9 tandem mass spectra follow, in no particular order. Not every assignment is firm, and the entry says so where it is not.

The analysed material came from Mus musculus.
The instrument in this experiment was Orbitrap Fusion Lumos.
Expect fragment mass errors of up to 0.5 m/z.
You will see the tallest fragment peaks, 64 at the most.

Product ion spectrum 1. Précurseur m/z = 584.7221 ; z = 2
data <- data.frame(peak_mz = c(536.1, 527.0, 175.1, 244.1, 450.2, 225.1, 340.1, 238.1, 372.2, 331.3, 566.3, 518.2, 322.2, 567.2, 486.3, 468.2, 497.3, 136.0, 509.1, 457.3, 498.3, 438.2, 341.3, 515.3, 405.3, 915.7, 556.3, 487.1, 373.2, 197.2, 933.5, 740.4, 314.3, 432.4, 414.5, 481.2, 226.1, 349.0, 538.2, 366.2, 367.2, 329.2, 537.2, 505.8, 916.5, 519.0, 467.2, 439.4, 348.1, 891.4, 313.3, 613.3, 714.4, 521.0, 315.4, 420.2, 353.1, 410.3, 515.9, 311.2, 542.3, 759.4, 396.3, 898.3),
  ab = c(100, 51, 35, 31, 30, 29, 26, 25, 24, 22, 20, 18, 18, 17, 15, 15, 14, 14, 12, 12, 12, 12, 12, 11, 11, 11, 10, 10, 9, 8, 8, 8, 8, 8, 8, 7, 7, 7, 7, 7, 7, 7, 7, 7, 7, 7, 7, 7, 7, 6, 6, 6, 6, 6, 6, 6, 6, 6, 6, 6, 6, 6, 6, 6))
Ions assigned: 175.1 -> y1 +R; 331.3 -> y2 +R; 613.3 -> y4 +S(+79.97)D; 225.1 -> b2 +HS; 340.1 -> b3 +D; 556.3 -> b5 +TD; 314.3 -> y2-NH3; 515.3 -> y4-H3PO4; 366.2 -> y6-H3PO4++; 933.5 -> y8-H3PO4; 467.2 -> y8-H3PO4++; 322.2 -> b3-H2O; 538.2 -> b5-H2O; 740.4 -> b7-H3PO4; 197.2 -> a2; 536.1 -> p-H3PO4++
Top hit: HSDTDS(+79.97)DRR
Estimated confidence: 95%
Order taken from the database: H1-S2, T4-D5, S6-D7

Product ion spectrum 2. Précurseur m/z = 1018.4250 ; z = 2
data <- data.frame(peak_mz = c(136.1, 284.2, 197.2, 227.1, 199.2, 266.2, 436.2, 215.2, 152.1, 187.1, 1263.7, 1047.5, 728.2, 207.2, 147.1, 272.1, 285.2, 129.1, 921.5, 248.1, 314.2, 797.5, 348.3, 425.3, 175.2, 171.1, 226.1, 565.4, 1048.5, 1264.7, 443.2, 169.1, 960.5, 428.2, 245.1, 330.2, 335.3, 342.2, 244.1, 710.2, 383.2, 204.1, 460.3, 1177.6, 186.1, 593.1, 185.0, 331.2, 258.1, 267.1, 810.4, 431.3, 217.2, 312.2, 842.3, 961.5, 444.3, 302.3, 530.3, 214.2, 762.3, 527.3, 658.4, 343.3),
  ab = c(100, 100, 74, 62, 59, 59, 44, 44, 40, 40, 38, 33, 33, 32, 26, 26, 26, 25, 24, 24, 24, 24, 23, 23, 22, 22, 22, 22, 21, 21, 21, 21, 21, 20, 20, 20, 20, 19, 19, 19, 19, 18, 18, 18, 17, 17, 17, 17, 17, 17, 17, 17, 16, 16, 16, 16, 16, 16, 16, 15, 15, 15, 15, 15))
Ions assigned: 147.1 -> y1 +K; 248.1 -> y2 +T; 335.3 -> y3 +S; 436.2 -> y4 +T; 565.4 -> y5 +E; 728.2 -> y6 +Y; 215.2 -> b2 +IT; 302.3 -> b3 +S; 762.3 -> b7; 129.1 -> y1-H2O; 1047.5 -> y9-H3PO4; 197.2 -> b2-H2O; 284.2 -> b3-H2O; 431.3 -> b4-H2O; 187.1 -> a2; 960.5 -> y8-H3PO4 or b9-H2O; 136.1 -> immonium Y; 1048.5 -> y9-H3PO4 iso1
Top hit: ITSFPESESYS(+79.97)YETSTK
Estimated confidence: 90%
Could also be: ITSFPESES(+79.97)YSYETSTK, 10%
Same sequence; the site is what is uncertain.
Order taken from the database: I1-T2, F4-S7, E8-S11

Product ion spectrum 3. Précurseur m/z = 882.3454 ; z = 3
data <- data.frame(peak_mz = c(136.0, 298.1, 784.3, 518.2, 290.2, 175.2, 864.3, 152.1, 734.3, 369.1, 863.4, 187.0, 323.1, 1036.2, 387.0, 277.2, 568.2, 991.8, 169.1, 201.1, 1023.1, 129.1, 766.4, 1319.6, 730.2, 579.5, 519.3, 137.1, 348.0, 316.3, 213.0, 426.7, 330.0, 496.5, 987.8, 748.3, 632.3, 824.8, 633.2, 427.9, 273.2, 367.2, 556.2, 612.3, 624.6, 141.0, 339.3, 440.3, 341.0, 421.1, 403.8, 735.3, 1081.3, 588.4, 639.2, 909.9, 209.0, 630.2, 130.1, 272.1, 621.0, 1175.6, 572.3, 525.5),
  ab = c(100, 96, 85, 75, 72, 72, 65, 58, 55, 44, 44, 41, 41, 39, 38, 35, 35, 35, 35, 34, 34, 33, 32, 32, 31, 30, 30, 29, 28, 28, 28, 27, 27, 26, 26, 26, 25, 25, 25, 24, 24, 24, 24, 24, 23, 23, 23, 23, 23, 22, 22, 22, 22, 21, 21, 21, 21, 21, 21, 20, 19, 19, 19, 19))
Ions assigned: nothing assigned
Top hit: no peptide assigned

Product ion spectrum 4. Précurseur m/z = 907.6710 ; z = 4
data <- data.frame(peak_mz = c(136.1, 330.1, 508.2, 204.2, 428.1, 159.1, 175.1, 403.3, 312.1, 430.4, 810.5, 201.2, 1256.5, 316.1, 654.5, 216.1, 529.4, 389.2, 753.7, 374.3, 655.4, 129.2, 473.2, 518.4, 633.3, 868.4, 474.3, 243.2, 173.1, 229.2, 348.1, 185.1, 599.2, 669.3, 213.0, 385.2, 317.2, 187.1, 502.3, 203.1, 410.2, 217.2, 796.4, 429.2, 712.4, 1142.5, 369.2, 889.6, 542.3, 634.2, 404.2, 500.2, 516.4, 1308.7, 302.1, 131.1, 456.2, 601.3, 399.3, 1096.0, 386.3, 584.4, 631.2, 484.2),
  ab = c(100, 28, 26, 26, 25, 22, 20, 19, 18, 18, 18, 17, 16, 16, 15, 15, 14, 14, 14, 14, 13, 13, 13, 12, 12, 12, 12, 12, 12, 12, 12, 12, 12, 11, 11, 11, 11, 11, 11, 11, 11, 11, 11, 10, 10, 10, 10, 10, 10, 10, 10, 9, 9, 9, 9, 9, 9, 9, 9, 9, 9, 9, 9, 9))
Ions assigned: nothing assigned
Top hit: no reliable match

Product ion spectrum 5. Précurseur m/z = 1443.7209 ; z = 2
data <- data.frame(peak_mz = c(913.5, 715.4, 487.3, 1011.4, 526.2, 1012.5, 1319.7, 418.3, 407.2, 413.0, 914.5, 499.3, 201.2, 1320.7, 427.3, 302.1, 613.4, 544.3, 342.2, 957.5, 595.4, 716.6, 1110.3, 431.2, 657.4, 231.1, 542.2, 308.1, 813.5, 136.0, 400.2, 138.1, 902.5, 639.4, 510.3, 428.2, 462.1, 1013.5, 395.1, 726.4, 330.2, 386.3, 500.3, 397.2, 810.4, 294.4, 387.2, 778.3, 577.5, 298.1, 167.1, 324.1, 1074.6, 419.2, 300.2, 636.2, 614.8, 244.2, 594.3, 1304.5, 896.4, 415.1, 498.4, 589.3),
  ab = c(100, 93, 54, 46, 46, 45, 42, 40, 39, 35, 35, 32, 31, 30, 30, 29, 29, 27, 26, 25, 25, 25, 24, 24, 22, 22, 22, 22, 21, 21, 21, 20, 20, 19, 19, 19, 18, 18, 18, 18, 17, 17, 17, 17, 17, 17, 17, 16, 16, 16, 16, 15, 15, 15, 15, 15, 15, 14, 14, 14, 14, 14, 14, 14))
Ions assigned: nothing assigned
Top hit: unidentified

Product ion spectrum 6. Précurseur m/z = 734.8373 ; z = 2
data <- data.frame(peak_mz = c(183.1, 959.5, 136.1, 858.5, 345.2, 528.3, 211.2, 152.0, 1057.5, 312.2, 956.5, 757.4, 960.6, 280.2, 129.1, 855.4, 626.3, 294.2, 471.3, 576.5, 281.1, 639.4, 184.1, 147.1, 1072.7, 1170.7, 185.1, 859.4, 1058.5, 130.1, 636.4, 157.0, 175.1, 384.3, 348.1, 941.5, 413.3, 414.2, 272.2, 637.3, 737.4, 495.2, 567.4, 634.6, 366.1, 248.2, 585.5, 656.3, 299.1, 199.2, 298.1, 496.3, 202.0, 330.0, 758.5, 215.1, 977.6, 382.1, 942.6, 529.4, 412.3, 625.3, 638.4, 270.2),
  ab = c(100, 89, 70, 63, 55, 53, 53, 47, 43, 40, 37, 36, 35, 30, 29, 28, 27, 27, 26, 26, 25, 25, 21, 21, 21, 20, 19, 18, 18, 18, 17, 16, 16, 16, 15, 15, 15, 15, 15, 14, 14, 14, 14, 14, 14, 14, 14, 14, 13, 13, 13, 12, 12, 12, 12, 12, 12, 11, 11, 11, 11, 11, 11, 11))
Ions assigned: 147.1 -> y1 +K; 248.2 -> y2 +T; 345.2 -> y3 +P; 626.3 -> y6 +GGS(+79.97); 855.4 -> y8 +TQ; 956.5 -> y9 +T; 1057.5 -> y10 +T; 1170.7 -> y11 +L; 634.6 -> y12++ +P; 202.0 -> b3 +GGS; 299.1 -> b4 +P; 412.3 -> b5 +L; 129.1 -> y1-H2O; 471.3 -> y5-H3PO4; 528.3 -> y6-H3PO4; 757.4 -> y8-H3PO4; 858.5 -> y9-H3PO4; 959.5 -> y10-H3PO4; 1072.7 -> y11-H3PO4; 384.3 -> a5; 495.2 -> y4-NH3 or b6-H2O; 529.4 -> y6-H3PO4 iso1; 758.5 -> y8-H3PO4 iso1; 859.4 -> y9-H3PO4 iso1; 960.6 -> y10-H3PO4 iso1; 1058.5 -> y10 iso1
Top hit: GGSPLTTTQGGS(+79.97)PTK
Estimated confidence: 99%
Order taken from the database: G1-S3, T8-Q9, G10-S12

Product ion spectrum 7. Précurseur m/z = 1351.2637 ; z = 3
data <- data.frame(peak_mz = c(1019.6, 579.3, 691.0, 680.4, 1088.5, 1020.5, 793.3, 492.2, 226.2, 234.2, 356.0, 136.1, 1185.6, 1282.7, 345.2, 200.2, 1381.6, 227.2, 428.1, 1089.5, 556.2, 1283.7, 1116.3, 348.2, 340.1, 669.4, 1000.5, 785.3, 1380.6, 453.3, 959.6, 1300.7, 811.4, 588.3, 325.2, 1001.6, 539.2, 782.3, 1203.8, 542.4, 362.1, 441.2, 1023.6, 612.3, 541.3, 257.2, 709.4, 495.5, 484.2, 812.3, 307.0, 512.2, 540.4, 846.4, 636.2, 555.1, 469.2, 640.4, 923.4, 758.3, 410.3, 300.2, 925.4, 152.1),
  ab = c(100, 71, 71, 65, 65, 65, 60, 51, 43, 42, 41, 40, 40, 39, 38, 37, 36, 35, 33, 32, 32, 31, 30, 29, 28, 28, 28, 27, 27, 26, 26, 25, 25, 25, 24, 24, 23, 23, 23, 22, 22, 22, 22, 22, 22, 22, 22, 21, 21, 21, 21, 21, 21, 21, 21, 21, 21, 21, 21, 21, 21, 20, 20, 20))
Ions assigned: nothing assigned
Top hit: none found

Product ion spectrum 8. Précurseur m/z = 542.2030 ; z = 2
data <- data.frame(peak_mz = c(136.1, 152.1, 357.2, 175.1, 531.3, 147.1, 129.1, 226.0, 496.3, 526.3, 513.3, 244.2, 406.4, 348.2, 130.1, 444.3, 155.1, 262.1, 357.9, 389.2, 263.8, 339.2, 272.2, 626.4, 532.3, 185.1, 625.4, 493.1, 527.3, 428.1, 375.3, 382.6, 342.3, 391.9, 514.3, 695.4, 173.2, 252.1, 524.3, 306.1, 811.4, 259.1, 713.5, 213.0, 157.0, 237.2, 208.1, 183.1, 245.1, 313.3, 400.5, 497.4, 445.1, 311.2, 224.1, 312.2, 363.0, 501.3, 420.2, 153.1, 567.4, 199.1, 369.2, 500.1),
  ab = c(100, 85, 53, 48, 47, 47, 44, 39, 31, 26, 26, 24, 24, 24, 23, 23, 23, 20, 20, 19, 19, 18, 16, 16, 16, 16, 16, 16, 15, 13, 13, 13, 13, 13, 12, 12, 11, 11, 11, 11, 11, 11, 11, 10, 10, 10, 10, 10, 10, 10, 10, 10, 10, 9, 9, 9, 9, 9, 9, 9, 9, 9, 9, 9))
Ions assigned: 262.1 -> y2 +DK; 375.3 -> y3 +I; 175.1 -> b2 +SS; 129.1 -> y1-H2O; 531.3 -> y5-H3PO4; 811.4 -> y7-H3PO4; 157.0 -> b2-H2O; 357.2 -> b4-H3PO4; 147.1 -> y1 or a2; 244.2 -> b3-H3PO4 or y2-H2O; 444.3 -> y4-H3PO4 or b5-H3PO4; 532.3 -> y5-H3PO4 iso1
Top hit: SSS(+79.97)ISS(+79.97)IDK
Estimated confidence: 65%
Could also be: SSS(+79.97)IS(+79.97)SIDK, 25%
Same sequence; the site is what is uncertain.

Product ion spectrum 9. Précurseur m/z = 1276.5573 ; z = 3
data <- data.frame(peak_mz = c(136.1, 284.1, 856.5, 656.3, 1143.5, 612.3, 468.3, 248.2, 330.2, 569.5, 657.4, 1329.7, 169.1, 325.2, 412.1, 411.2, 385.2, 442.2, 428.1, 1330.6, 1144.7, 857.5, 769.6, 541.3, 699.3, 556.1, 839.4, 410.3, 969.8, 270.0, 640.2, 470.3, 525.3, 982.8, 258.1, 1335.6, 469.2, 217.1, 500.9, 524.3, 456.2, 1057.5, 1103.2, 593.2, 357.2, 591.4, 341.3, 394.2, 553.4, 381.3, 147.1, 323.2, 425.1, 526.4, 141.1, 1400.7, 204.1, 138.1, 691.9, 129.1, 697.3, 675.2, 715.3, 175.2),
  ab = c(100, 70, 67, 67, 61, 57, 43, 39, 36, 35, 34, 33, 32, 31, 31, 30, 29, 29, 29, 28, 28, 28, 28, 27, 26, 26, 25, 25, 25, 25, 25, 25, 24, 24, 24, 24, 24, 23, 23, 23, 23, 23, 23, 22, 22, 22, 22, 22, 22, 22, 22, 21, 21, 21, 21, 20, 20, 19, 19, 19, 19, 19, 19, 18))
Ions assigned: 147.1 -> y1 +K; 248.2 -> y2 +T; 411.2 -> y3 +Y; 468.3 -> y4 +G; 569.5 -> y5 +T; 656.3 -> y6 +S; 769.6 -> y7 +L; 385.2 -> y7++; 856.5 -> y8 +S; 1143.5 -> y11 +SSL; 1329.7 -> y13 +SV; 1400.7 -> y14 +A; 284.1 -> b3 +SPV; 412.1 -> b4 +Q; 541.3 -> b5 +E; 612.3 -> b6 +A; 699.3 -> b7 +S; 129.1 -> y1-H2O; 524.3 -> b5-NH3; 1057.5 -> b21-H3PO4++; 839.4 -> b9-H2O or y8-NH3; 136.1 -> immonium Y; 657.4 -> y6 iso1; 1144.7 -> y11 iso1; 1330.6 -> y13 iso1
Top hit: SPVQEASSATDTDTNS(+79.97)QEDPADTASVSSLSLSTGYTK
Estimated confidence: 20%
Could also be: SPVQEASS(+79.97)ATDTDTNSQEDPADTASVSSLSLSTGYTK, 20%; SPVQEASSATDTDT(+79.97)NSQEDPADTASVSSLSLSTGYTK, 15%; SPVQEASSATDT(+79.97)DTNSQEDPADTASVSSLSLSTGYTK, 15%; other, 30%
Same sequence; the site is what is uncertain.